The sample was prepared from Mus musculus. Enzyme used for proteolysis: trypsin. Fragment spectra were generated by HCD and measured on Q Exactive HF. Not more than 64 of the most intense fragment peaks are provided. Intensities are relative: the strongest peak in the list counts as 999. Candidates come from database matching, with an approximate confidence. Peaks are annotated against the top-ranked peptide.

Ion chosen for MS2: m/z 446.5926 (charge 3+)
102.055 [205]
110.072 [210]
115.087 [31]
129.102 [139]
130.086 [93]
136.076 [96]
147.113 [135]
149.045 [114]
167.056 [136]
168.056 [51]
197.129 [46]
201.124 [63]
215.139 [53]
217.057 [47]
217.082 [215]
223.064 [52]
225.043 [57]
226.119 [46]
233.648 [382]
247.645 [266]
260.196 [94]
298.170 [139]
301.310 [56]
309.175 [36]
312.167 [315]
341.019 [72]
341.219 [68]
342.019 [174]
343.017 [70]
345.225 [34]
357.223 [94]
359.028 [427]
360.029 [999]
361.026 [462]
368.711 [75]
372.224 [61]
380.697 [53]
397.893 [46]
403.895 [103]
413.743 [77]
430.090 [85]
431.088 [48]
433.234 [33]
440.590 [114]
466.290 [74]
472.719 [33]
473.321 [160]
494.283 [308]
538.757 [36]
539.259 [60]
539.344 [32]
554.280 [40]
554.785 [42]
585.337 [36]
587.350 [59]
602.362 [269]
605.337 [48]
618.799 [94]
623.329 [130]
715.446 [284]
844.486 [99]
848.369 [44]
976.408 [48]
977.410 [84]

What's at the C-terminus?
K = lysine.

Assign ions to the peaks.
y1 147.113, y4 473.321, y5 602.362, y6 715.446, y7 844.486, b3 357.223, b4 494.283, b4^2 247.645, b5 623.329, b5^2 312.167, b6^2 368.711, b7^2 433.234, y1-H2O 129.102, y1-NH3 130.086, y5-NH3 585.337, y7-H2O^2 413.743, a4 466.290, precursor-H2O^3 440.590, imm(E) 102.055, imm(H) 110.072

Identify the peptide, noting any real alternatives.
RLSHELELRGK
Reliability: 99%

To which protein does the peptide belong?
Spectrin beta chain (Sptbn2, Q68FG2), residues 1572 to 1582.

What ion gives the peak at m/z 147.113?
For m/z 147.113, the assignment is y1: the last residue (K), charge 1+.